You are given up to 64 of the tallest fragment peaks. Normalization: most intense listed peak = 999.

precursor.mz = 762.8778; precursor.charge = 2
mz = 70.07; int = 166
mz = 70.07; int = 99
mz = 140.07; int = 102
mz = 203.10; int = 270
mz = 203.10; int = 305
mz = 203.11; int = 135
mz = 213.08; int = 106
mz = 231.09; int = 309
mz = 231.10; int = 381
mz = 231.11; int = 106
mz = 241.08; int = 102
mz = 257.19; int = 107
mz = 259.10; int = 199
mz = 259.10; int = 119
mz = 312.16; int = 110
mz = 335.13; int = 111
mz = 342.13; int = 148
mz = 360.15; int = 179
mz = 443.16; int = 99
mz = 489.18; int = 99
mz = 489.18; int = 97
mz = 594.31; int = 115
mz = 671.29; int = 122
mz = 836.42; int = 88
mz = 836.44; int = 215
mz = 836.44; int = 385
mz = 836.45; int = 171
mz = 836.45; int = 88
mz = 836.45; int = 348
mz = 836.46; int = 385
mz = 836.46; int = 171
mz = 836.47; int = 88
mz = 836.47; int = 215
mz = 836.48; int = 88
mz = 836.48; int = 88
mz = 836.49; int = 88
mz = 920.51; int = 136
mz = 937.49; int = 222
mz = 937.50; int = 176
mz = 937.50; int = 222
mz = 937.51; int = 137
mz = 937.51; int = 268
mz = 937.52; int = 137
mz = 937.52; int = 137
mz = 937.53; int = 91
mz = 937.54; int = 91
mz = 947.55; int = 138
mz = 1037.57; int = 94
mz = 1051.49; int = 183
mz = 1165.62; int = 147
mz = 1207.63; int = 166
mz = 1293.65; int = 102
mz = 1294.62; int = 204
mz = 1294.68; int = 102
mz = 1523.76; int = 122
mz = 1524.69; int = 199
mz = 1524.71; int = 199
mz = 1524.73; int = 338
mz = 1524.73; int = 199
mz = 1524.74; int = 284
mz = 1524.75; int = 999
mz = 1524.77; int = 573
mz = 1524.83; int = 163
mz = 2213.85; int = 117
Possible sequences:
1. TEEEVTPQHRLW - very likely, 90%
PTMs: none; Calculated monoisotopic mass: 1523.7369 Da; Bond coverage: 6 of 11; Source protein: Serine/threonine-protein kinase 11-interacting protein (STK11IP, Q8N1F8); Organism: Homo sapiens; Measured neutral mass: 1523.741 Da; Residues the ladder does not order: T1-E2, P7-H9, R10-W12
Peak annotations: {"P immonium": 70.07, "a2": 203.10, "b2": 231.10, "b3-H2O": 342.13, "b3": 360.15, "b4": 489.18, "y4-NH3": 594.31, "b6-H2O": 671.29, "y6": 836.45, "y7": 937.50, "b9": 1051.49, "y9": 1165.62, "y10": 1294.68, "parent": 1524.75}

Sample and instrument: Source species: Homo sapiens. Experimental condition: strain: LCL 721.220; material: B-lymphoblast cell line; genotype: HLA-B*44:02 with tapasin; extract: MHC class I immunoaffinity purified peptides, acid eluted; fraction: 6. No protease digestion was performed before the peptides were measured. The data come from TripleTOF 5600.